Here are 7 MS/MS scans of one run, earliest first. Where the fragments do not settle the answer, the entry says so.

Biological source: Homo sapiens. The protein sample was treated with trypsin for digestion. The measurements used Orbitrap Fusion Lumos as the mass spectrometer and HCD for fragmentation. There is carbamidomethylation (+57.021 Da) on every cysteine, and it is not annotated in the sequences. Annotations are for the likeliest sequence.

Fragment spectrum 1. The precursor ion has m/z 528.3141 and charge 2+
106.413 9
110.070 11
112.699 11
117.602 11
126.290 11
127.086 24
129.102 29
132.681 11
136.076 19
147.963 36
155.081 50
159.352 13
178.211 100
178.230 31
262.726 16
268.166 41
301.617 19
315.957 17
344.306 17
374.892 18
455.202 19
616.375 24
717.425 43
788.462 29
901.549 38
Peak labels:
m/z 616.375: y5
m/z 717.425: y6 +T
m/z 788.462: y7 +A
m/z 901.549: y8 +L
m/z 155.081: b2 +GP
m/z 268.166: b3 +L
m/z 129.102: y1-H2O
m/z 127.086: a2
Possible sequences: {"GPLATGGIK[+114.0429]K": "85%"}
PTMs: a diglycine remnant of ubiquitin on K9

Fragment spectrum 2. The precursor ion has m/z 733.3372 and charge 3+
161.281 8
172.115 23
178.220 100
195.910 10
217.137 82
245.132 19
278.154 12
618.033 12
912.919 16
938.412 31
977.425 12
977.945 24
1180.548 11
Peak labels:
m/z 278.154: y2 +MK
m/z 938.412: y8
m/z 1180.548: y9 +K[+114.0429]
m/z 912.919: y15 2+
m/z 977.425: y16 2+ +E
m/z 245.132: b2 +MI
m/z 217.137: a2
Possible sequences: {"MIESVTDNQK[+114.0429]STEEVDMK": "90%"}
PTMs: a diglycine remnant of ubiquitin on K10

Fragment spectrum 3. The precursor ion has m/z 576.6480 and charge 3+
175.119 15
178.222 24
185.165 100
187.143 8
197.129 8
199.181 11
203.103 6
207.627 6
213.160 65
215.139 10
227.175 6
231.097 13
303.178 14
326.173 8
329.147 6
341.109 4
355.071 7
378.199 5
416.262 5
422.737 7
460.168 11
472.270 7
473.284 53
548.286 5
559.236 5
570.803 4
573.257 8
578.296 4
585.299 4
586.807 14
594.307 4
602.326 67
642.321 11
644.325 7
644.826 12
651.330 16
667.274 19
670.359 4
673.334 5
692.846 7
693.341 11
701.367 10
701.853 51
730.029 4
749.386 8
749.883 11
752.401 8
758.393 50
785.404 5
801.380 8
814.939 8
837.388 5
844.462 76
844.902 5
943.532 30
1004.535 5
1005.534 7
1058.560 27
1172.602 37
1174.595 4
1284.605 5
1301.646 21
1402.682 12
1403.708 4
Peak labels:
m/z 175.119: y1 +R
m/z 303.178: y2 +Q
m/z 416.262: y3 +L
m/z 473.284: y4 +G
m/z 602.326: y5 +E
m/z 844.462: y6 +K[+114.0429]
m/z 422.737: y6 2+
m/z 943.532: y7 +V
m/z 472.270: y7 2+
m/z 1058.560: y8 +D
m/z 1172.602: y9 +N
m/z 586.807: y9 2+
m/z 1301.646: y10 +E
m/z 651.330: y10 2+
m/z 1402.682: y11 +T
m/z 701.853: y11 2+
m/z 758.393: y12 2+ +I
m/z 814.939: y13 2+ +L
m/z 213.160: b2 +VL
m/z 785.404: b7
m/z 585.299: y5-NH3
m/z 578.296: y9-NH3 2+
m/z 642.321: y10-H2O 2+
m/z 692.846: y11-H2O 2+
m/z 693.341: y11-NH3 2+
m/z 749.386: y12-H2O 2+
m/z 749.883: y12-NH3 2+
m/z 185.165: a2
m/z 187.143: internal-IT-CO
m/z 197.129: internal-IT-H2O
m/z 199.181: internal-LI-CO
m/z 203.103: internal-TE-CO
m/z 215.139: internal-IT
m/z 227.175: internal-LI
m/z 231.097: internal-TE
m/z 329.147: internal-NDV
m/z 460.168: internal-TEND
Possible sequences: {"VLITENDVK[+114.0429]EGLQR": "99%"}
PTMs: a diglycine remnant of ubiquitin on K9

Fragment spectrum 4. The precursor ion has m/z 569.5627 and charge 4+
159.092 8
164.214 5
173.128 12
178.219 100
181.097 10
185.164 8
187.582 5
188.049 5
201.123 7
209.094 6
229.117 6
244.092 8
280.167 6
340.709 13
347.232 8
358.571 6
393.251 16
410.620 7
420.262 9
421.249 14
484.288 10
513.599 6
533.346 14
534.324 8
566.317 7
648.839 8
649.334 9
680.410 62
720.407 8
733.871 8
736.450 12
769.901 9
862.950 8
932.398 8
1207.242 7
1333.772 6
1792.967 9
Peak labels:
m/z 347.232: y3 +SIK
m/z 484.288: y4 +H
m/z 680.410: y6 +PV
m/z 340.709: y6 2+
m/z 648.839: y11 2+
m/z 769.901: y12 2+ +K[+114.0429]
m/z 513.599: y12 3+
m/z 862.950: y13 2+ +W
m/z 209.094: b2-NH3
m/z 420.262: b4-H2O
m/z 421.249: b4-NH3
m/z 533.346: b5-H2O
m/z 534.324: b5-NH3
m/z 720.407: b6-NH3
m/z 173.128: internal-SI-CO
m/z 201.123: internal-SI
m/z 244.092: internal-DQ
m/z 159.092: imm(W)
m/z 649.334: y11 2+ 13C
Possible sequences: {"QPVILWK[+114.0429]EMDQLPVHSIK": "90%"}
PTMs: a diglycine remnant of ubiquitin on K7

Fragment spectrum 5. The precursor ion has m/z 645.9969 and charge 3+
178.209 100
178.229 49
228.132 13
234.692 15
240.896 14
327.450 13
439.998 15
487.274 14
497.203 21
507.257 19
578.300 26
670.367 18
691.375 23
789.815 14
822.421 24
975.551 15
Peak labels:
m/z 507.257: y4
m/z 578.300: y5 +A
m/z 691.375: y6 +L
m/z 822.421: y7 +M
m/z 497.203: b4-H2O
Possible sequences: {"EQQELLMK[+114.0429]MLALSCK": "90%"}
PTMs: a diglycine remnant of ubiquitin on K8

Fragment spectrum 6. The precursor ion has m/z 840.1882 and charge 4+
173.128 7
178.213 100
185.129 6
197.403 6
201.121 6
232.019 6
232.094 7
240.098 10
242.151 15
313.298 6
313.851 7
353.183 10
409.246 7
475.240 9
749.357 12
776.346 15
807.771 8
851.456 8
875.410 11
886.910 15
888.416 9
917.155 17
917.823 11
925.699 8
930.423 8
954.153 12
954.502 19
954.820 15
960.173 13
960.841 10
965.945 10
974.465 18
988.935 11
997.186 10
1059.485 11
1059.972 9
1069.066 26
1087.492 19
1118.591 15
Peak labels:
m/z 1069.066: y17 2+
m/z 1118.591: y18 2+ +V
m/z 917.155: y23 3+
m/z 240.098: b2 +[-17.0265]-QQ
m/z 353.183: b3 +L
Possible sequences: {"[-17.0265]-QQLQQAEEALVAKQEVIDKLK[+114.0429]EEAEQHK": "20%", "[-17.0265]-QQLQQAEEALVAK[+114.0429]QEVIDKLKEEAEQHK": "20%", "[-17.0265]-QQLQQAEEALVAKQEVIDK[+114.0429]LKEEAEQHK": "15%"}
The site of the modification is ambiguous.

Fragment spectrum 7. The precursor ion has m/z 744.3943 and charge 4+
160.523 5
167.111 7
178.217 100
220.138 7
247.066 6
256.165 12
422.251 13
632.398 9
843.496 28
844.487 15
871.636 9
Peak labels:
m/z 632.398: y6
m/z 843.496: y8 +PN
m/z 422.251: y8 2+
m/z 256.165: b3 +AAL
Possible sequences: {"AALVVLENYYK[+114.0429]DFTIYNPNLLTASK": "60%"}